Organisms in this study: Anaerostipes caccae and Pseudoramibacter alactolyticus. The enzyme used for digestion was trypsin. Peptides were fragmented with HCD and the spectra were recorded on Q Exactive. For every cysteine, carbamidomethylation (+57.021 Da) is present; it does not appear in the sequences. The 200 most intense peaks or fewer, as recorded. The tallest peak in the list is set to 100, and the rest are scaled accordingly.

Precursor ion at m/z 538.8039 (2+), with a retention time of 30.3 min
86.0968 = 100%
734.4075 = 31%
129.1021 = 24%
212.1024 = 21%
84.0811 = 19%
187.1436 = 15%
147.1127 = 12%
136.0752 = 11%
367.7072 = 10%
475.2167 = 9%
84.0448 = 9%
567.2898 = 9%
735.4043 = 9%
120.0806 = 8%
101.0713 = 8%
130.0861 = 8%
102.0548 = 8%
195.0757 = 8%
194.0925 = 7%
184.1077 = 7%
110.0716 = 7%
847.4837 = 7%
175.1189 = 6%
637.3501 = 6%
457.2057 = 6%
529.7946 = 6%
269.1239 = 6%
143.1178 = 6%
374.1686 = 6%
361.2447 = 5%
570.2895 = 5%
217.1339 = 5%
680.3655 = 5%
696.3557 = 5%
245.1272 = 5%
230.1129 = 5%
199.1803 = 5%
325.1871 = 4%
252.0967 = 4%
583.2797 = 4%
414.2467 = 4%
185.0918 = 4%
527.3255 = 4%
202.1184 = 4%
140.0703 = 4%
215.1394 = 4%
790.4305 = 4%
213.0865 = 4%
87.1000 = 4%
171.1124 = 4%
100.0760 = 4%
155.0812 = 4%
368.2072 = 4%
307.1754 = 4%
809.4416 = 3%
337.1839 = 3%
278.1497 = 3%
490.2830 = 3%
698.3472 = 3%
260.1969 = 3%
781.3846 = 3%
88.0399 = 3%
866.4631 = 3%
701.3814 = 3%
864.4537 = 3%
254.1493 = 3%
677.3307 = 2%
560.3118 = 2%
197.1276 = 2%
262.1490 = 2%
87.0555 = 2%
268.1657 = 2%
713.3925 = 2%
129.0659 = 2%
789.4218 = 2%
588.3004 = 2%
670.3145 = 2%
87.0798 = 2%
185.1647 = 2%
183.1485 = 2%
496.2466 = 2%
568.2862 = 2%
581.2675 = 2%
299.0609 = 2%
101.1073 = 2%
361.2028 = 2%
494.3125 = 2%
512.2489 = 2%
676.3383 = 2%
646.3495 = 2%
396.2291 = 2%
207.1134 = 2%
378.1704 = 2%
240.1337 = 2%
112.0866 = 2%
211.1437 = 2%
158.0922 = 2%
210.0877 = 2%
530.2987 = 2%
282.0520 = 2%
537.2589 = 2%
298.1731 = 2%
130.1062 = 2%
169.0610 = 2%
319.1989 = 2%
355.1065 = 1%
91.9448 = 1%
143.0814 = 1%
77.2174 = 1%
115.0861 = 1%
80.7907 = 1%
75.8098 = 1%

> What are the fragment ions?
y1 (147.1127), y2 (260.1969), y3 (361.2447), y4 (490.2830), y5 (637.3501), y6 (734.4075), y6++ (367.7072), y7 (847.4837), b2 (230.1129), y1-H2O (129.1021), y1-NH3 (130.0861), b2-H2O (212.1024), b2-NH3 (213.0865), b3-H2O (325.1871), b5-NH3 (570.2895), b6-H2O (698.3472), a1 (101.0713), a2 (202.1184), precursor-H2O++ (529.7946), int(IP-CO) (183.1485), int(TI-CO) (187.1436), int(TI-H2O) (197.1276), int(IP) (211.1437), int(TI) (215.1394), int(PF-CO) (217.1339), int(PF) (245.1272), int(PFE) (374.1686), int(PFET) (475.2167), int(PFETI) (588.3004), imm. E-H2O (84.0448), imm. K-NH3 (84.0811), imm. L/I (86.0968), imm. K (101.1073), imm. E (102.0548), imm. F (120.0806), imm. L/I M+1 (87.1000), y1-H2O M+1 (130.1062), y6++ M+1 (368.2072), precursor-H2O++ M+1 (530.2987), y6 M+1 (735.4043)

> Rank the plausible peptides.
QTIPFETIK (0.99)

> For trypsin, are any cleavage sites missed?
No missed cleavages.